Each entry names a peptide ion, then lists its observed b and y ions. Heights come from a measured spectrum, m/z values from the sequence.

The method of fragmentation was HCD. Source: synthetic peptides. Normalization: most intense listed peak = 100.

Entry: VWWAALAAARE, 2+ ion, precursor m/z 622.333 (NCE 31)
- 286.155 = 59 = b2+
- 304.162 = 3 = y2+
- 375.199 = 7 = y3+
- 446.236 = 18 = y4+
- 472.234 = 10 = b3+
- 479.759 = 1 = y9++
- 517.273 = 36 = y5+
- 543.271 = 5 = b4+
- 614.309 = 5 = b5+
- 630.357 = 32 = y6+
- 701.394 = 56 = y7+
- 772.431 = 60 = y8+
- 958.510 = 100 = y9+
- 1144.590 = 2 = y10+

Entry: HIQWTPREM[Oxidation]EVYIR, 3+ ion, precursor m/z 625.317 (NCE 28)
- 175.119 = 8 = y1+
- 251.150 = 46 = b2+
- 604.808 = 4 = y9++
- 655.332 = 8 = y10++
- 748.372 = 23 = y11++
- 793.875 = 4 = b12++
- 812.401 = 100 = y12++
- 868.943 = 31 = y13++

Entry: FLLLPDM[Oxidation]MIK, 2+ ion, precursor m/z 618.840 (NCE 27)
- 261.160 = 54 = b2+
- 374.244 = 52 = b3+
- 375.680 = 12 = y6++
- 432.222 = 2 = y7++
- 487.328 = 4 = b4+
- 538.273 = 5 = y4+
- 750.352 = 100 = y6+
- 863.437 = 24 = y7+
- 976.521 = 37 = y8+

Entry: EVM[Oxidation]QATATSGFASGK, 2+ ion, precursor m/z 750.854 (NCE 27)
- 147.113 = 1 = y1+
- 204.134 = 10 = y2+
- 229.118 = 4 = b2+
- 291.166 = 16 = y3+
- 362.203 = 13 = y4+
- 376.154 = 12 = b3+
- 504.212 = 5 = b4+
- 509.272 = 4 = y5+
- 566.293 = 11 = y6+
- 575.249 = 15 = b5+
- 636.798 = 35 = y13++
- 653.325 = 22 = y7+
- 676.297 = 3 = b6+
- 686.332 = 3 = y14++
- 747.334 = 2 = b7+
- 754.373 = 38 = y8+
- 825.410 = 48 = y9+
- 848.382 = 1 = b8+
- 926.458 = 100 = y10+
- 997.495 = 51 = y11+
- 1125.553 = 30 = y12+
- 1272.589 = 4 = y13+

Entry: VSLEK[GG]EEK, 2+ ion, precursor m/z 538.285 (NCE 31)
- 147.113 = 12 = y1+
- 187.108 = 29 = b2+
- 276.155 = 6 = y2+
- 405.198 = 7 = y3+
- 445.235 = 22 = y6++
- 488.751 = 13 = y7++
- 647.336 = 33 = y4+
- 776.378 = 56 = y5+
- 889.463 = 68 = y6+
- 976.495 = 100 = y7+

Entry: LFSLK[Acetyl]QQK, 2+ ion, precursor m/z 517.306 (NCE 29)
- 147.113 = 13 = y1+
- 261.160 = 26 = b2+
- 348.192 = 3 = b3+
- 387.229 = 13 = y6++
- 403.230 = 5 = y3+
- 460.764 = 5 = y7++
- 573.336 = 20 = y4+
- 686.420 = 20 = y5+
- 773.452 = 100 = y6+
- 920.520 = 16 = y7+

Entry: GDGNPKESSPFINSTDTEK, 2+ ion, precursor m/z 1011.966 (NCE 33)
- 147.113 = 12 = y1+
- 173.056 = 5 = b2+
- 230.077 = 3 = b3+
- 276.155 = 12 = y2+
- 344.120 = 16 = b4+
- 377.203 = 34 = y3+
- 441.173 = 9 = b5+
- 492.230 = 19 = y4+
- 558.751 = 3 = b11++
- 569.268 = 7 = b6+
- 593.278 = 17 = y5+
- 615.293 = 3 = b12++
- 680.310 = 47 = y6+
- 698.310 = 33 = b7+
- 785.342 = 19 = b8+
- 791.883 = 10 = y14++
- 794.353 = 53 = y7+
- 840.410 = 100 = y15++
- 872.374 = 29 = b9+
- 897.431 = 3 = y16++
- 907.437 = 19 = y8+
- 925.942 = 38 = y17++
- 983.455 = 2 = y18++
- 1054.505 = 7 = y9+
- 1116.496 = 10 = b11+
- 1151.558 = 76 = y10+
- 1229.580 = 14 = b12+
- 1238.590 = 29 = y11+
- 1325.622 = 47 = y12+
- 1343.623 = 5 = b13+
- 1454.665 = 28 = y13+
- 1582.760 = 5 = y14+
- 1646.729 = 3 = b16+

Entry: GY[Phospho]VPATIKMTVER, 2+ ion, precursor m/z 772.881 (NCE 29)
- 175.119 = 5 = y1+
- 301.058 = 49 = b2+
- 304.162 = 2 = y2+
- 382.210 = 1 = y6++
- 400.127 = 27 = b3+
- 403.230 = 2 = y3+
- 489.276 = 5 = y8++
- 497.180 = 2 = b4+
- 504.278 = 5 = y4+
- 524.795 = 2 = y9++
- 568.217 = 4 = b5+
- 573.321 = 100 = y10++
- 622.855 = 17 = y11++
- 635.318 = 11 = y5+
- 669.264 = 2 = b6+
- 744.370 = 1 = y12++
- 763.413 = 21 = y6+
- 782.348 = 2 = b7+
- 876.497 = 12 = y7+
- 977.545 = 20 = y8+
- 1048.582 = 9 = y9+
- 1145.635 = 53 = y10+

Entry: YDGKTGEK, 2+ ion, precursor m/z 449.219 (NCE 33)
- 147.113 = 34 = y1+
- 276.155 = 3 = y2+
- 279.098 = 18 = b2+
- 310.174 = 11 = y6++
- 333.177 = 23 = y3+
- 336.119 = 1 = b3+
- 367.688 = 15 = y7++
- 434.225 = 50 = y4+
- 464.214 = 2 = b4+
- 562.320 = 9 = y5+
- 565.262 = 4 = b5+
- 619.341 = 81 = y6+
- 622.283 = 2 = b6+
- 734.368 = 100 = y7+
- 751.326 = 2 = b7+

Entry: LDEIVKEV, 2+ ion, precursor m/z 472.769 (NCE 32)
- 118.086 = 26 = y1+
- 229.118 = 100 = b2+
- 247.129 = 3 = y2+
- 358.161 = 80 = b3+
- 375.224 = 79 = y3+
- 471.245 = 7 = b4+
- 474.292 = 43 = y4+
- 587.376 = 13 = y5+
- 698.408 = 13 = b6+
- 716.419 = 29 = y6+
- 827.451 = 7 = b7+
- 831.446 = 35 = y7+

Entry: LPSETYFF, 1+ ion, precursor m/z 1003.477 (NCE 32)
- 211.144 = 58 = b2+
- 298.176 = 38 = b3+
- 313.155 = 64 = y2+
- 427.219 = 100 = b4+
- 528.266 = 89 = b5+
- 691.330 = 59 = b6+
- 838.398 = 21 = b7+
- 890.393 = 19 = y7+

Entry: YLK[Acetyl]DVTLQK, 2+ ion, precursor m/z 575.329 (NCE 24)
- 147.113 = 10 = y1+
- 275.171 = 7 = y2+
- 277.155 = 32 = b2+
- 388.255 = 6 = y3+
- 437.256 = 31 = y7++
- 447.260 = 27 = b3+
- 489.303 = 15 = y4+
- 493.798 = 30 = y8++
- 562.287 = 7 = b4+
- 588.372 = 10 = y5+
- 661.356 = 5 = b5+
- 703.398 = 50 = y6+
- 762.403 = 4 = b6+
- 873.504 = 100 = y7+
- 875.487 = 2 = b7+
- 986.588 = 9 = y8+
- 1003.546 = 4 = b8+

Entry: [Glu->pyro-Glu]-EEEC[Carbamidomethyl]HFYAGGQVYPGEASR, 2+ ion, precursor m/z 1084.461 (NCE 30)
- 175.119 = 9 = y1+
- 262.151 = 5 = y2+
- 333.188 = 15 = y3+
- 519.252 = 7 = y5+
- 616.305 = 100 = y6+
- 667.214 = 59 = b5+
- 779.368 = 43 = y7+
- 814.282 = 53 = b6+
- 819.887 = 10 = y15++
- 878.437 = 15 = y8+
- 899.902 = 11 = y16++
- 977.346 = 41 = b7+
- 1006.495 = 6 = y9+
- 1048.383 = 35 = b8+
- 1063.517 = 15 = y10+
- 1105.404 = 8 = b9+
- 1120.538 = 61 = y11+
- 1162.426 = 10 = b10+
- 1191.575 = 60 = y12+
- 1290.484 = 13 = b11+
- 1354.639 = 60 = y13+
- 1389.553 = 25 = b12+
- 1501.707 = 28 = y14+
- 1552.616 = 18 = b13+

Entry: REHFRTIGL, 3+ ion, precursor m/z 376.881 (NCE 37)
- 132.102 = 69 = y1+
- 189.123 = 21 = y2+
- 212.109 = 16 = b3++
- 285.643 = 5 = b4++
- 286.151 = 60 = b2+
- 363.693 = 100 = b5++
- 414.217 = 27 = b6++
- 422.245 = 1 = y7++
- 423.210 = 67 = b3+
- 470.759 = 11 = b7++
- 499.270 = 10 = b8++
- 559.356 = 10 = y5+
- 570.278 = 25 = b4+
- 706.425 = 15 = y6+
- 726.379 = 1 = b5+